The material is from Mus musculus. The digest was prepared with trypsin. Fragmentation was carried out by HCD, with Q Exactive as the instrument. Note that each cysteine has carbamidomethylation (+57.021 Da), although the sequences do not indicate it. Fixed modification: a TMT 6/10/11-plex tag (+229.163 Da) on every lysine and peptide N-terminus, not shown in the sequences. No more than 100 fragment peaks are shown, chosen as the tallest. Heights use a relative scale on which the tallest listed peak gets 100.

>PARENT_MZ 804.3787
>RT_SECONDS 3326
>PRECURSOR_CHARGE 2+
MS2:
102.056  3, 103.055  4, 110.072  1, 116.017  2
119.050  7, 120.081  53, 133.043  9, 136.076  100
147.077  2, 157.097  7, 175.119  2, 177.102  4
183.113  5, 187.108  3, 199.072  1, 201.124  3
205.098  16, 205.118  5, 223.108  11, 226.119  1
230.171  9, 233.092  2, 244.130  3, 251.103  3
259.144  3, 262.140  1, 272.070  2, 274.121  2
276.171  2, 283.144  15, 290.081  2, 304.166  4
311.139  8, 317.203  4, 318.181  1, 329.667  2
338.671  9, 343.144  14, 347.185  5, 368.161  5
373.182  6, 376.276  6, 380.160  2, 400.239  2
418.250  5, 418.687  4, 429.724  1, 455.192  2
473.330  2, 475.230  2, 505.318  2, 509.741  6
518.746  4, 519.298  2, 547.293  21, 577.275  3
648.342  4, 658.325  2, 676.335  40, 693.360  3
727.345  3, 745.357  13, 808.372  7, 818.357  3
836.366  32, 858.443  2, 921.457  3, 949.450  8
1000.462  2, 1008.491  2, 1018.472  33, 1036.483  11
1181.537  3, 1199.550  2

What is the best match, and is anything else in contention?
STEECLSYFGVS [99%]

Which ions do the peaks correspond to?
205.118 [y2+]; 262.140 [y3+]; 317.203 [b1+]; 418.250 [b2+]; 547.293 [b3+]; 676.335 [b4+]; 836.366 [b5+]; 949.450 [b6+]; 1036.483 [b7+]; 1199.550 [b8+]; 187.108 [y2-H2O+]; 244.130 [y3-H2O+]; 400.239 [b2-H2O+]; 658.325 [b4-H2O+]; 818.357 [b5-H2O+]; 1018.472 [b7-H2O+]; 1181.537 [b8-H2O+]; 519.298 [a3+]; 648.342 [a4+]; 808.372 [a5+]; 921.457 [a6+]; 1008.491 [a7+]; 157.097 [internal-GV]; 177.102 [internal-FG-CO]; 183.113 [internal-LS-H2O]; 201.124 [internal-LS]; 205.098 [internal-FG]; 223.108 [internal-SY-CO]; 233.092 [internal-SY-H2O]; 251.103 [internal-SY]; 272.070 [internal-EC-H2O]; 274.121 [internal-CL]; 283.144 [internal-YF-CO]; 290.081 [internal-EC]; 304.166 [internal-FGV]; 311.139 [internal-YF]; 368.161 [internal-YFG]; 455.192 [internal-SYFG]; 102.056 [E immonium]; 120.081 [F immonium]; 133.043 [C(cam) immonium]; 136.076 [Y immonium]; 230.171 [intact tag]

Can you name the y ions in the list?
y2 and y3.

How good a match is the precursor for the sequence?
The deviation from the calculated m/z of 804.3767 is +2.5 ppm.